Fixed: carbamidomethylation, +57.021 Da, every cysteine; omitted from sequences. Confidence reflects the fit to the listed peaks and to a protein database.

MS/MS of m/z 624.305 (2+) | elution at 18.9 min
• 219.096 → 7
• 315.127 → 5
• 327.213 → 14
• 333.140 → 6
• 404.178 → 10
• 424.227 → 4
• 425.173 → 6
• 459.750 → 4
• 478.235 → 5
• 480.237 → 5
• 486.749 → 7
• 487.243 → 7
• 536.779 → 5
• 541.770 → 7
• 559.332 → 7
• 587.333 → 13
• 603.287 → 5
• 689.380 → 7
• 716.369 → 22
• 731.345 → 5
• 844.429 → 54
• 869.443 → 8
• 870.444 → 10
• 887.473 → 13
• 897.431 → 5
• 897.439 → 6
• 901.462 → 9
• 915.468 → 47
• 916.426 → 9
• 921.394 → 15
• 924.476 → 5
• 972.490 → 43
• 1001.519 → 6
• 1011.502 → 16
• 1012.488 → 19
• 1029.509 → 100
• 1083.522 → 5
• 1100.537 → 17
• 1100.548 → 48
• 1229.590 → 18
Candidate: LGRPYEQAGGAE
Assignment confidence: 99%
Other possibilities: nothing close
Mods: none
Intensity explained: 78%
Source protein: Histidine protein kinase DivJ (divJ, Q03228)
Protein positions: 498-509
Species: Caulobacter vibrioides
Termini: one end was not made by the enzyme
Order not shown by the fragments: L1-R3, P4-Y5
Fragment assignments:
219.096,y2
315.127,y4-H2O
327.213,b3
333.140,y4
404.178,y5
478.235,b9-NH3²⁺
486.749,b9²⁺
541.770,b11-H2O²⁺
559.332,a5
587.333,b5
716.369,b6
844.429,b7
887.473,a8
915.468,b8
921.394,y9
972.490,b9
1001.519,a10
1011.502,b10-H2O
1012.488,b10-NH3
1029.509,b10
1083.522,b11-NH3
1100.548,b11

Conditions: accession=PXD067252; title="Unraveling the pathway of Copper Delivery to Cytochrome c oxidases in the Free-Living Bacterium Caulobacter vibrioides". Sample origin: Caulobacter vibrioides NA1000. The protease here was trypsin. Instrument for these spectra: timsTOF Pro.